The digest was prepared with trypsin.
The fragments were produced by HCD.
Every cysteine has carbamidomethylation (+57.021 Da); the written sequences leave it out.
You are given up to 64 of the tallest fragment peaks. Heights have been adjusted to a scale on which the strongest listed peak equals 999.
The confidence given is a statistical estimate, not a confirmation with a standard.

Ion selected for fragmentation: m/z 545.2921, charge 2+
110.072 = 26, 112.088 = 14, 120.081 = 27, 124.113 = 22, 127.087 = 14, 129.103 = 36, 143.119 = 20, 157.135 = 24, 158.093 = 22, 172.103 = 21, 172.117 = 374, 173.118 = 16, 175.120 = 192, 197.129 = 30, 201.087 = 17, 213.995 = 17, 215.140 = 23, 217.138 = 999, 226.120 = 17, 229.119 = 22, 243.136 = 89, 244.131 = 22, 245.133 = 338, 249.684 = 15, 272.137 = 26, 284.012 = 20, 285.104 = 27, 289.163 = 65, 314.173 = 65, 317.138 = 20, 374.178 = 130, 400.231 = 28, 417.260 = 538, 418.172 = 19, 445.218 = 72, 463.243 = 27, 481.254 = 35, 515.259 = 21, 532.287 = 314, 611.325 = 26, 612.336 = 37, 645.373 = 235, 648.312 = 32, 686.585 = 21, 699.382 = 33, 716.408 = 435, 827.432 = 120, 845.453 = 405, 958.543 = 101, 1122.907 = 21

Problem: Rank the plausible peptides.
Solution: MLEAIDKNR
ID confidence: 99%

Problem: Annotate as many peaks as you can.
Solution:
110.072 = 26 [none], 112.088 = 14 [imm. R-NH3], 120.081 = 27 [none], 124.113 = 22 [none], 127.087 = 14 [none], 129.103 = 36 [none], 143.119 = 20 [none], 157.135 = 24 [none], 158.093 = 22 [y1-NH3+], 172.103 = 21 [none], 172.117 = 374 [none], 173.118 = 16 [none], 175.120 = 192 [y1+], 197.129 = 30 [none], 201.087 = 17 [internal EA], 213.995 = 17 [none], 215.140 = 23 [internal LE-CO], 217.138 = 999 [a2+], 226.120 = 17 [none], 229.119 = 22 [internal ID], 243.136 = 89 [internal LE], 244.131 = 22 [internal DK], 245.133 = 338 [b2+], 249.684 = 15 [none], 272.137 = 26 [y2-NH3+], 284.012 = 20 [none], 285.104 = 27 [none], 289.163 = 65 [y2+], 314.173 = 65 [internal LEA], 317.138 = 20 [none], 374.178 = 130 [b3+], 400.231 = 28 [y3-NH3+], 417.260 = 538 [y3+], 418.172 = 19 [none], 445.218 = 72 [b4+], 463.243 = 27 [none], 481.254 = 35 [none], 515.259 = 21 [y4-NH3+], 532.287 = 314 [y4+], 611.325 = 26 [none], 612.336 = 37 [none], 645.373 = 235 [y5+], 648.312 = 32 [none], 686.585 = 21 [none], 699.382 = 33 [y6-NH3+], 716.408 = 435 [y6+], 827.432 = 120 [y7-H2O+], 845.453 = 405 [y7+], 958.543 = 101 [y8+], 1122.907 = 21 [none]